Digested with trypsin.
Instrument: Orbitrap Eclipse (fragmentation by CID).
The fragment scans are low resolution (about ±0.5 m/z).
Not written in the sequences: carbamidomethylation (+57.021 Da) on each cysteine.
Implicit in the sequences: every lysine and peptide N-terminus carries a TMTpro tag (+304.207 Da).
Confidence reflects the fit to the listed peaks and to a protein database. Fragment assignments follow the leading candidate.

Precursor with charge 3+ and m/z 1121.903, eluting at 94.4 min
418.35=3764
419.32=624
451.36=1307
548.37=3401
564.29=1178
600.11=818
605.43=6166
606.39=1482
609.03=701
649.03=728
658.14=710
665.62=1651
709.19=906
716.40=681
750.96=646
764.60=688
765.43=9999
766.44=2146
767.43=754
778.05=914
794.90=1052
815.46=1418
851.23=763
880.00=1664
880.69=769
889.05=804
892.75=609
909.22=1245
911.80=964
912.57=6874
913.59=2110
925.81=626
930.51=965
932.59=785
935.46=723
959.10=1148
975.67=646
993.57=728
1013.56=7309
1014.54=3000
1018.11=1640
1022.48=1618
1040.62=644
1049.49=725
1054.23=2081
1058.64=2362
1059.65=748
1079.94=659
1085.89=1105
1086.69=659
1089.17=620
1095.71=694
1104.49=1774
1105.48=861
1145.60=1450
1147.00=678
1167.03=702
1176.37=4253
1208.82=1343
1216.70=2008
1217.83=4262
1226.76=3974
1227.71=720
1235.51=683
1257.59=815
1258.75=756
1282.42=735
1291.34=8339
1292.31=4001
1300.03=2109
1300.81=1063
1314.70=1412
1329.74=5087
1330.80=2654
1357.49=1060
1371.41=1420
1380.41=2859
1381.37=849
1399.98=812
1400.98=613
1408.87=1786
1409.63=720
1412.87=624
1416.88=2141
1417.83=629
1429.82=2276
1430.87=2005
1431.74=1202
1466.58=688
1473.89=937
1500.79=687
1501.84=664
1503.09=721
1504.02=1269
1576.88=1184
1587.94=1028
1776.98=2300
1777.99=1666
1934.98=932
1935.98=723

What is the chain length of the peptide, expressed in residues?
Peptide length = 26 residues.

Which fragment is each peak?
765.43 y4, 1291.34 b22-H2O++, 1013.56 y6, 912.57 y5, 605.43 y3, 1329.74 b10, 1217.83 y20++, 1176.37 b20++, 1226.76 b21++, 418.35 b1, 548.37 y2, 1014.54 y6 iso1, 1380.41 b23++, 1330.80 b10 iso1, 1058.64 b7, 1776.98 b14, 1429.82 y10, 766.44 y4 iso1, 1416.88 b11, 1054.23 b18++, 1216.70 b9, 1430.87 y10 iso1, 1408.87 b24++, 1777.99 b14 iso1, 880.00 b14-H2O++, 665.62 b10++, 1018.11 y16++, 606.39 y3 iso1, 1145.60 b8, 1371.41 b23-H2O++, 815.46 b5, 1314.70 y9, 1208.82 y20-H2O++, 451.36 y1, 1576.88 b12, 959.10 b16-H2O++, 1587.94 y12, 930.51 b6, 1473.89 y25++, 1934.98 b16, 1257.59 y8, 889.05 b14++, 932.59 b15++, 851.23 y13++, 1258.75 y8 iso1, 1059.65 b7 iso1, 1935.98 b16 iso1, 658.14 y9++, 1167.03 b20-H2O++, 1500.79 y11, 716.40 b4, 1501.84 y11 iso1, 750.96 y11++, 1040.62 b7-H2O, 1417.83 b11 iso1, 419.32 b1 iso1

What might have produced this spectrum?
LPSNVDQSALSCSLSADGMLTFCGPK (confidence 99%)

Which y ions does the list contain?
y1, y2, y3, y4, y5, y6, y8, y9, y10, y11, y12, y13, y16, y20 and y25.

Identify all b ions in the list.
b1, b4, b5, b6, b7, b8, b9, b10, b11, b12, b14, b15, b16, b18, b20, b21, b23 and b24.

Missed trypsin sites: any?
There are none.

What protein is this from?
Alpha-crystallin A chain (CRYAA, P02489), residues 120 to 145.